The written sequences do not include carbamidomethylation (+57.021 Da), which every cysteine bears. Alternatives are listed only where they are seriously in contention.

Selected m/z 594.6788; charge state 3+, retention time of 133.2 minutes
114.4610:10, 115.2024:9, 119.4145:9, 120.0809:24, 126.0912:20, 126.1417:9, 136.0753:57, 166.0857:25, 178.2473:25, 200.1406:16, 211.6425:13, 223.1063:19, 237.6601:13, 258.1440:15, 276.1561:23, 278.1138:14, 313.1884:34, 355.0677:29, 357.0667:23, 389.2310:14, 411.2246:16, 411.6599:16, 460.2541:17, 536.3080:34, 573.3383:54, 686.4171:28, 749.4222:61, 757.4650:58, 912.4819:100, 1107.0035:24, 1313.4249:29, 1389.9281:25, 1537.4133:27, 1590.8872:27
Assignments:
276.16  y2 +EK
536.31  y4 +FI
749.42  y6 +NV
912.48  y7 +Y
313.19  b3 +(+42.01)-AAK
460.25  b4 +F
573.34  b5 +L
686.42  b6 +L
757.47  b7 +A
258.14  y2-H2O
200.14  int. AK
278.11  int. YN
120.08  Imm-F
136.08  Imm-Y
ID: (+42.01)-AAKFLLALYNVFIEK
Estimated confidence: 55%
Other possibilities: AAK(+42.01)FLLALYNVFIEK - 30%
Protein match: Succinate--CoA ligase [ADP-forming] subunit beta (sucC, P66871)
Residues: 177-191
Protein's organism: Staphylococcus aureus
Neutral mass: 1781.015 Da

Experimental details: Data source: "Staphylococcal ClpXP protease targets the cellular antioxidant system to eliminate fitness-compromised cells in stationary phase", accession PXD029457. Sample: Staphylococcus aureus. Digested with trypsin. Spectrometer: Orbitrap Fusion Lumos.